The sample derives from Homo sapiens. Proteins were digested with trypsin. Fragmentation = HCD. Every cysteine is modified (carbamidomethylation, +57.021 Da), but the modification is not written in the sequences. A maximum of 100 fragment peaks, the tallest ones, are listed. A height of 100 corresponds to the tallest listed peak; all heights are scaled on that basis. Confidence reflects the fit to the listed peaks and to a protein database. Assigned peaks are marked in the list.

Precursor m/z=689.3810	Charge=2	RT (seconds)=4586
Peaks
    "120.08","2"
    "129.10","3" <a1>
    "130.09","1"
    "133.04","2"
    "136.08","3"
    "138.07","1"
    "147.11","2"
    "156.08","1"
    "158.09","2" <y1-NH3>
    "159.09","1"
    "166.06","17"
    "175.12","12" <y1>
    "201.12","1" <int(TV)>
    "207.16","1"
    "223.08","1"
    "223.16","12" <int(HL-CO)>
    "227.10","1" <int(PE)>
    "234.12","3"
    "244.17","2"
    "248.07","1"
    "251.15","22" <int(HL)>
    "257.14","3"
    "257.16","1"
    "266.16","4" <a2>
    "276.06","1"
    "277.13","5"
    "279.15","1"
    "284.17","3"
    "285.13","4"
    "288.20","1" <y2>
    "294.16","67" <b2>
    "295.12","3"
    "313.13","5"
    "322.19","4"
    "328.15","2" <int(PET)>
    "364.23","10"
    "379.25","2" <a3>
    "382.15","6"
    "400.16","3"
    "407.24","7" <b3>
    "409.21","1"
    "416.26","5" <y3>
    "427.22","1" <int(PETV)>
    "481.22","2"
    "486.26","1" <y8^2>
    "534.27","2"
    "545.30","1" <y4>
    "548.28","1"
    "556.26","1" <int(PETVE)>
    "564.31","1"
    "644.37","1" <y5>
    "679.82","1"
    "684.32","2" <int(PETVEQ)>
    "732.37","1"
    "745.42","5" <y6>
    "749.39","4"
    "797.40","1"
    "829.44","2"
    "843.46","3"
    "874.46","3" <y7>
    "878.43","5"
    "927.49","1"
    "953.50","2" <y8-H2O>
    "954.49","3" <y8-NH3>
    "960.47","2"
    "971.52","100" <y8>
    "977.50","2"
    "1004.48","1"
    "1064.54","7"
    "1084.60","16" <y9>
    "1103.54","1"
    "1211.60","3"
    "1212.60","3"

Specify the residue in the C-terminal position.
Arginine [R].

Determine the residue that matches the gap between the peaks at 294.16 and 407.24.
The observed gap, 113.08, agrees with the residue mass of leucine or isoleucine (L/I), 113.08.

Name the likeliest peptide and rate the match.
(+43.01)-IHLPETVEQLR, 99%

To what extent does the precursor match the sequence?
The theoretical value, m/z 689.3779, yields a relative error of +4.5 ppm.

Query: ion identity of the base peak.
The annotation at m/z 971.52 is y8, which stands for the last 8 residues (PETVEQLR), charge 1+.

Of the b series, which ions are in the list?
b2 and b3.

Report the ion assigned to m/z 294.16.
m/z 294.16: b2, the first 2 residues (IH), charge 1+.